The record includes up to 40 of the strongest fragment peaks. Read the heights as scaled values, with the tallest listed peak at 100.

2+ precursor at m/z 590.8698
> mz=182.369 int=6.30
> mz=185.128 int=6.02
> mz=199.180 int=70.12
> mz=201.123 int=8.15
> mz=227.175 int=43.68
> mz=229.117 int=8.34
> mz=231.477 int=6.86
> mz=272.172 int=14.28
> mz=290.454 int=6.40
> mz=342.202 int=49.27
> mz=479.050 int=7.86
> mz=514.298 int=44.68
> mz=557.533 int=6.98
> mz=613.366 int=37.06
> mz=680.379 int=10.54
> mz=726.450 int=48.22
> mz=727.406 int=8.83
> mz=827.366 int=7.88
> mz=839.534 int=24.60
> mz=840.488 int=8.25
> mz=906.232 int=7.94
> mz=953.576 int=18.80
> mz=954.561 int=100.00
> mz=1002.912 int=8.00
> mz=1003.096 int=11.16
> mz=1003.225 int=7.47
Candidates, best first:
  IIDLLVPLER | 99%
Calculated mass: 1179.7227 Da | Matched intensity: 75% | Bond coverage: 5 of 9 | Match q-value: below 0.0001 | Protein match: ATP synthase subunit beta 1 (atpD1, Q8KDL4) | Organism: Chlorobaculum tepidum | Precursor neutral mass: 1179.725 Da
Peak identities:
  954.561 y8
  199.180 a2
  342.202 b3
  726.450 y6
  514.298 y4
  227.175 b2
  613.366 y5
  839.534 y7
  229.117 int ID
  201.123 int ID-CO

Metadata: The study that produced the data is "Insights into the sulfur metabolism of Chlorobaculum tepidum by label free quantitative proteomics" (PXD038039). Species of origin: Chlorobaculum tepidum TLS. Sample details: material: whole cell lysate; time: 40 hours post incubation. Digest: trypsin. Fragmented using HCD.